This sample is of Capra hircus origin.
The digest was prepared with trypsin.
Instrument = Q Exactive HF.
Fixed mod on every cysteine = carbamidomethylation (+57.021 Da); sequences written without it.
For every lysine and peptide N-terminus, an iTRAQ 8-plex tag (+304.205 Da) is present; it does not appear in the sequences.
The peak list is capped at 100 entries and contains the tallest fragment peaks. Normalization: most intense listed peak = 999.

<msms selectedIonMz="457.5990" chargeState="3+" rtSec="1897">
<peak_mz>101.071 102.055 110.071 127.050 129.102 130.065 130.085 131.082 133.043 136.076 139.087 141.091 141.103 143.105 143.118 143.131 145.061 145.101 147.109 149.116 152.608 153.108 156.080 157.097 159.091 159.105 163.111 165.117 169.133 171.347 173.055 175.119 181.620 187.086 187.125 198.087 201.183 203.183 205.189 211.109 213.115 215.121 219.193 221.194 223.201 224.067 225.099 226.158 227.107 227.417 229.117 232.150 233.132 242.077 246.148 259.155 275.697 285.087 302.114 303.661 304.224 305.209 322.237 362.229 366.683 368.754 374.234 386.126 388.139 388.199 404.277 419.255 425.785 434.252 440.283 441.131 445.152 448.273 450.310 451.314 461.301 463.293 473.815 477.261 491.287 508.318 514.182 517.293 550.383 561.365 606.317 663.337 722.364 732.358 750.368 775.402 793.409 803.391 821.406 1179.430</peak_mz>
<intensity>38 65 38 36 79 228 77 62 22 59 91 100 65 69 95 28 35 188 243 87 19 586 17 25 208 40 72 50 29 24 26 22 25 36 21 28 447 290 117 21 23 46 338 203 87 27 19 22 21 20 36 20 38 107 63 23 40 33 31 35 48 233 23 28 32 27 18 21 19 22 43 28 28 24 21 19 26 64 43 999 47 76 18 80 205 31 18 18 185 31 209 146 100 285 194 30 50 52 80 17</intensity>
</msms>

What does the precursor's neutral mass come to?
1369.775 Da [(m/z − 1.00728) × 3].

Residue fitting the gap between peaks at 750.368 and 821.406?
The gap amounts to 71.038; the matching residue is alanine (A) at residue mass 71.037.

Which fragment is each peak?
y1 at 451.314 | y1 2+ at 226.158 | y2 at 550.383 | y2 2+ at 275.697 | b1 at 491.287 | b2 at 606.317 | b3 at 663.337 | b4 at 750.368 | b5 at 821.406 | y5-H2O 2+ at 374.234 | b4-H2O at 732.358 | b5-H2O at 803.391 | a1 at 463.293 | a5 at 793.409 | immonium W at 159.091 | whole tag at 305.209

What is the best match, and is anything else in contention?
* WDGSAVK, 0.98

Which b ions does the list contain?
b1, b2, b3, b4 and b5.

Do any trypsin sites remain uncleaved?
Zero.